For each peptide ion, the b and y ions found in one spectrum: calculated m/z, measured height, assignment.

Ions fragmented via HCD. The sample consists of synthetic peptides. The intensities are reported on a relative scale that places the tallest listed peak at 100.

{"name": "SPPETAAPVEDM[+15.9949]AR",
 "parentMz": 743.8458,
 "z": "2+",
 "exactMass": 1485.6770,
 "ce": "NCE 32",
 "masses": [833.382, 1302.599, 700.330, 185.092, 904.419, 975.456, 1076.504, 654.309, 411.187, 393.191, 583.272, 1205.547, 651.803, 282.145, 512.235, 508.218, 175.119, 417.195, 736.329, 246.156, 850.430, 452.713, 979.473, 751.362],
 "heights": [100.0, 92.4, 73.6, 68.9, 41.8, 30.0, 29.9, 23.4, 16.3, 16.0, 15.5, 14.7, 12.2, 12.1, 9.3, 5.9, 5.8, 3.7, 2.7, 1.7, 1.2, 1.2, 0.9, 0.9],
 "ion": ["y7", "y12", "y13²⁺", "b2", "y8", "y9", "y10", "b7", "b4", "y3", "b6", "y11", "y12²⁺", "b3", "b5", "y4", "y1", "y7²⁺", "y6", "y2", "b9", "y8²⁺", "b10", "b8"]}

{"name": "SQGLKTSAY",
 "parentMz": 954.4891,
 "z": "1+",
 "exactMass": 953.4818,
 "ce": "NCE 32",
 "masses": [273.119, 615.346, 569.293, 386.203, 216.098, 773.415, 702.378, 739.398, 514.298, 682.377, 253.118, 182.081, 441.198],
 "heights": [100.0, 49.9, 42.1, 40.6, 31.3, 21.7, 17.5, 13.1, 12.3, 4.8, 2.2, 1.6, 1.4],
 "ion": ["b3", "b6", "y5", "b4", "b2", "b8", "b7", "y7", "b5", "y6", "y2", "y1", "y4"]}

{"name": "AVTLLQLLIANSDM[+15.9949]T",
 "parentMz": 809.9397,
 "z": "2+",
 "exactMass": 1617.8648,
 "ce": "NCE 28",
 "masses": [739.471, 654.240, 267.101, 767.324, 385.245, 852.555, 272.160, 498.329, 626.387, 583.203, 469.160, 880.408, 382.128, 965.639, 171.113, 1121.551, 993.492],
 "heights": [100.0, 95.1, 72.9, 62.0, 58.4, 54.9, 49.1, 48.1, 44.4, 41.0, 32.3, 27.9, 26.1, 22.6, 18.5, 13.9, 9.7],
 "ion": ["b7", "y6", "y2", "y7", "b4", "b8", "b3", "b5", "b6", "y5", "y4", "y8", "y3", "b9", "b2", "y10", "y9"]}

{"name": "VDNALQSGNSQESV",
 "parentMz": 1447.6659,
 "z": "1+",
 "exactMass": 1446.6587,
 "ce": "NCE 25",
 "masses": [807.348, 935.406, 1243.555, 986.454, 899.422, 1114.512, 1048.491, 728.357, 641.325, 513.267, 720.316, 1330.587, 1119.528, 1233.571, 785.379, 400.183, 549.251],
 "heights": [100.0, 76.4, 55.7, 43.7, 38.2, 31.5, 31.4, 31.4, 30.9, 20.4, 17.3, 17.0, 13.8, 12.7, 12.0, 11.2, 9.9],
 "ion": ["y8", "y9", "b12", "b10", "b9", "b11", "y10", "b7", "b6", "b5", "y7", "b13", "y11", "y12", "b8", "b4", "y5"]}

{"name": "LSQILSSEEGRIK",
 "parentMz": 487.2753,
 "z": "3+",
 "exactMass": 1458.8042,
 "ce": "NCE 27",
 "masses": [673.867, 630.351, 509.780, 566.322, 201.123, 453.238, 147.113, 905.469, 329.182, 409.722, 442.266, 818.437, 731.405, 473.319, 602.362, 260.197, 301.685],
 "heights": [100.0, 52.4, 51.2, 49.2, 38.5, 36.0, 26.7, 25.2, 20.9, 11.4, 10.4, 10.4, 9.0, 8.6, 8.2, 3.3, 3.0],
 "ion": ["y12²⁺", "y11²⁺", "y9²⁺", "y10²⁺", "b2", "y8²⁺", "y1", "y8", "b3", "y7²⁺", "b4", "y7", "y6", "y4", "y5", "y2", "y5²⁺"]}

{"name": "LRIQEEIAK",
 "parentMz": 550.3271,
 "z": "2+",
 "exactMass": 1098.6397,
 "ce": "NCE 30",
 "masses": [769.420, 953.541, 882.504, 218.150, 147.113, 640.378, 331.234, 385.214, 830.462, 460.277, 511.335, 270.192, 589.319, 320.692, 717.378],
 "heights": [100.0, 71.9, 63.7, 62.2, 53.8, 19.4, 15.3, 14.4, 10.8, 8.9, 8.1, 5.0, 2.2, 1.9, 1.6],
 "ion": ["b6", "b8", "b7", "y2", "y1", "b5", "y3", "b6²⁺", "y7", "y4", "b4", "b2", "y5", "b5²⁺", "y6"]}

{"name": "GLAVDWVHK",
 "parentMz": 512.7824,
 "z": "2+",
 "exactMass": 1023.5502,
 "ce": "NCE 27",
 "masses": [854.452, 427.730, 684.346, 171.113, 242.150, 147.113, 783.415, 284.172, 569.319, 341.218],
 "heights": [100.0, 79.0, 77.6, 70.9, 65.2, 63.4, 54.5, 30.3, 26.1, 14.9],
 "ion": ["y7", "y7²⁺", "y5", "b2", "b3", "y1", "y6", "y2", "y4", "b4"]}

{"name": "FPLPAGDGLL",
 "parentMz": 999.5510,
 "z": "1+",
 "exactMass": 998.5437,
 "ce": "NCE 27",
 "masses": [642.346, 868.456, 698.351, 755.430, 526.302, 852.483, 245.128, 358.213, 583.324, 455.265, 474.256, 545.293, 245.186],
 "heights": [100.0, 18.9, 15.5, 10.3, 8.8, 7.8, 6.1, 5.2, 3.6, 2.9, 2.2, 1.1, 0.5],
 "ion": ["y7", "b9", "b7", "y8", "b5", "y9", "b2", "b3", "b6", "b4", "y5", "y6", "y2"]}

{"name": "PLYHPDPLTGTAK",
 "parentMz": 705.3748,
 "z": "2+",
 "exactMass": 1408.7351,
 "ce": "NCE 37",
 "masses": [687.404, 211.144, 899.483, 147.113, 374.207, 376.219, 477.267, 511.266, 518.775],
 "heights": [100.0, 79.6, 46.6, 40.7, 28.0, 27.3, 15.6, 14.9, 11.8],
 "ion": ["y7", "b2", "y9", "y1", "b3", "y4", "y5", "b4", "y10²⁺"]}

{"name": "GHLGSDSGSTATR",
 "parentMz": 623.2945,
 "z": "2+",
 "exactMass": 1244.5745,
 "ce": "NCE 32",
 "masses": [195.088, 938.417, 1051.501, 308.172, 679.337, 881.396, 594.784, 794.364, 592.305, 365.193],
 "heights": [100.0, 63.4, 62.7, 30.2, 17.1, 10.6, 9.5, 8.2, 4.5, 4.1],
 "ion": ["b2", "y10", "y11", "b3", "y7", "y9", "y12²⁺", "y8", "y6", "b4"]}

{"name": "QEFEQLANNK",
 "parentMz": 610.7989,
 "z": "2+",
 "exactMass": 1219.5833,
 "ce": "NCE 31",
 "masses": [446.236, 559.320, 261.156, 963.489, 375.199, 258.108, 816.421, 687.378, 405.177, 147.113, 1092.532, 482.248, 534.219],
 "heights": [100.0, 66.0, 60.8, 60.0, 53.5, 48.4, 47.3, 43.2, 30.2, 26.5, 8.5, 6.1, 6.1],
 "ion": ["y4", "y5", "y2", "y8", "y3", "b2", "y7", "y6", "b3", "y1", "y9", "y8²⁺", "b4"]}